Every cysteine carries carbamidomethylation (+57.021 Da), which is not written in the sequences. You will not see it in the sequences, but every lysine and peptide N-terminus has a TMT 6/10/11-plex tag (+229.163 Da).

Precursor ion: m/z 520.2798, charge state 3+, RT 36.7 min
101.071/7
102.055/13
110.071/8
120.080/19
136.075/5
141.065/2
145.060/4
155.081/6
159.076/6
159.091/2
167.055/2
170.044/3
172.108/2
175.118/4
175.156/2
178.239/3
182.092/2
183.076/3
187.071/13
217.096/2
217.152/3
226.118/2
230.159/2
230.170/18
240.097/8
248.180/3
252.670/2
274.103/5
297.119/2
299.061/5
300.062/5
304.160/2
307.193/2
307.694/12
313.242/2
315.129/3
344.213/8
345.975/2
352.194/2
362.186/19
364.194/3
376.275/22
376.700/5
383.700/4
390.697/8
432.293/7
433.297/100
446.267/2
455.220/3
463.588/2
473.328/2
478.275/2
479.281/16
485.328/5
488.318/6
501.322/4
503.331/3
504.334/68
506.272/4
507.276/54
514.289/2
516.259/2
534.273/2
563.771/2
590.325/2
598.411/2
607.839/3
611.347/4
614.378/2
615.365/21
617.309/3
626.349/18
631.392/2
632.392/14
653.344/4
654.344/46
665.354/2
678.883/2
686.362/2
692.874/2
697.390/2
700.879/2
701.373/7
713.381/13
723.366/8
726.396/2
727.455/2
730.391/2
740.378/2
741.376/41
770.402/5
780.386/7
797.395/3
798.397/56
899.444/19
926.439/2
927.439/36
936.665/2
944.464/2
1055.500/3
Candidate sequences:
1. GGYFSGEQAGK (prob. 99%)
Monoisotopic mass: 1557.8193 Da
Error: -1.1 ppm
Backbone bonds with an ion: 9 of 10
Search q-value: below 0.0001
Source protein: Acyl-coenzyme A oxidase (ACOX3, A0ABI7Z2U2)
Residues: 610-620
Peak labels: 433.297 is y2, 504.334 is y3, 798.397 is b6, 507.276 is b3, 654.344 is b4, 741.376 is b5, 927.439 is b7, 376.275 is y1, 615.365 is y4-NH3, 120.080 is imm. F, 899.444 is a7, 626.349 is a4, 230.170 is cleaved tag, 479.281 is a3, 632.392 is y4, 102.055 is imm. E, 713.381 is a5, 187.071 is GE internal, 344.213 is b2, 723.366 is b5-H2O, 780.386 is b6-H2O, 101.071 is imm. Q, 159.076 is GE-CO internal, 770.402 is a6, 274.103 is SGE internal, 136.075 is imm. Y, 145.060 is SG internal, 217.152 is y2^2, 1055.500 is b8, 315.129 is GEQ internal, 297.119 is GEQ-H2O internal, 252.670 is y3^2, 614.378 is y4-H2O

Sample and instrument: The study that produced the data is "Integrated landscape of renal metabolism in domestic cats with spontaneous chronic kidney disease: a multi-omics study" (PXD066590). The sample originates from Felis catus. Cleavage enzyme: trypsin. Instrument = Orbitrap Fusion Lumos.